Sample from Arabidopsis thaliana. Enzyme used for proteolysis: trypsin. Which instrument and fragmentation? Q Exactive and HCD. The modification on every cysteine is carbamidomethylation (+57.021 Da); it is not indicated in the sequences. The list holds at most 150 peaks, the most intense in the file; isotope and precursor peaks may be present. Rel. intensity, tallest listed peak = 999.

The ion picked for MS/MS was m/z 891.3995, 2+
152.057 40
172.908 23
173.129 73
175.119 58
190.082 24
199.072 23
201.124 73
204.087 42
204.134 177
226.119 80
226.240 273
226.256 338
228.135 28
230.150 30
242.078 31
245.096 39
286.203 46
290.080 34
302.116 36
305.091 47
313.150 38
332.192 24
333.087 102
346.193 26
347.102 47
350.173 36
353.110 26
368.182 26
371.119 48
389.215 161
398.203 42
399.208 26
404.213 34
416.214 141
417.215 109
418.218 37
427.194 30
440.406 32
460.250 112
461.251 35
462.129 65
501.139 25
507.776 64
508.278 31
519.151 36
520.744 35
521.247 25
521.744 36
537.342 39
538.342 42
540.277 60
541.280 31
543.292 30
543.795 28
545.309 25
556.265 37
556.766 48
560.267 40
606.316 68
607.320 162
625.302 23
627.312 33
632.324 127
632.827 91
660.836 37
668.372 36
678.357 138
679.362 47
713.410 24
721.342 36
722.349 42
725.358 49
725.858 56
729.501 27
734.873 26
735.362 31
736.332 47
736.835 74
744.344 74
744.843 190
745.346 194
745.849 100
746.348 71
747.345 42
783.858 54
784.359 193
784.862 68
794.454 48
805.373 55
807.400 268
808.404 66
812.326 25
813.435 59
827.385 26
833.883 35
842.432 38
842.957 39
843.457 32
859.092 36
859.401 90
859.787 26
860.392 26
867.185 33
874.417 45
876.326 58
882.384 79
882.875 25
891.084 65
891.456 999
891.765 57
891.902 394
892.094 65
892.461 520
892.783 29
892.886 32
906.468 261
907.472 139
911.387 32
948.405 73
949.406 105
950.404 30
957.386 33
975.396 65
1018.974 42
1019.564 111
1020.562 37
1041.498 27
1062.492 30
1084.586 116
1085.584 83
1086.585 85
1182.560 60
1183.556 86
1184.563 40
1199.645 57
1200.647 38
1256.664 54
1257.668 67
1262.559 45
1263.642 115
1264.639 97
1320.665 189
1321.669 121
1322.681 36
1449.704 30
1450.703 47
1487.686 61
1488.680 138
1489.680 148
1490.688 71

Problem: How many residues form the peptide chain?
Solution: Residue count: 17.

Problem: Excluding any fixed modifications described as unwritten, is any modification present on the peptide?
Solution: Yes, it bears oxidation on M7.

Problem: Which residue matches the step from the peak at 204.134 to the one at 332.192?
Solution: The gap is 128.058, which matches glutamine (Q), residue mass 128.059.

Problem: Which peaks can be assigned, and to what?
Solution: 204.134 [y2+ +GK], 332.192 [y3+ +Q], 389.215 [y4+ +G], 460.250 [y5+ +A], 607.320 [y6+ +F], 678.357 [y7+ +A], 807.400 [y8+ +E], 906.468 [y9+ +V], 1263.642 [y12+ +PM(+15.99)I], 632.324 [y12++], 1320.665 [y13+ +G], 660.836 [y13++], 1449.704 [y14+ +E], 725.358 [y14++], 805.373 [y15++ +C], 833.883 [y16++ +G], 333.087 [b3+ +DGC], 462.129 [b4+ +E], 519.151 [b5+ +G], 876.326 [b8+ +PM(+15.99)I], 975.396 [b9+ +V], 1199.645 [y12-CH4SO+], 1256.664 [y13-CH4SO+], 501.139 [b5-H2O+], 812.326 [b8-CH4SO+], 957.386 [b9-H2O+], 305.091 [a3+], 859.401 [precursor-CH4SO++], 882.384 [precursor-H2O++], 302.116 [internal-GPM(+15.99)], 347.102 [internal-GCE], 461.251 [y5+ M+1], 632.827 [y12++ M+1], 679.362 [y7+ M+1], 725.858 [y14++ M+1], 808.404 [y8+ M+1], 907.472 [y9+ M+1], 1200.647 [y12-CH4SO+ M+1], 1257.668 [y13-CH4SO+ M+1], 1264.639 [y12+ M+1], 1321.669 [y13+ M+1], 1322.681 [y13+ M+2], 1450.703 [y14+ M+1]

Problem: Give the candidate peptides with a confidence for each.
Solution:
1) DGCEGPM(+15.99)IVEAFAGQGK (prob. 99%)

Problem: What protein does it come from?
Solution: Protein DUF642 L-GALACTONO-1,4-LACTONE-RESPONSIVE GENE 1 (DGR1, Q9SSB7), residues 290 to 306 (shared; other genes: 1).

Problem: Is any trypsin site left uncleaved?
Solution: None were missed.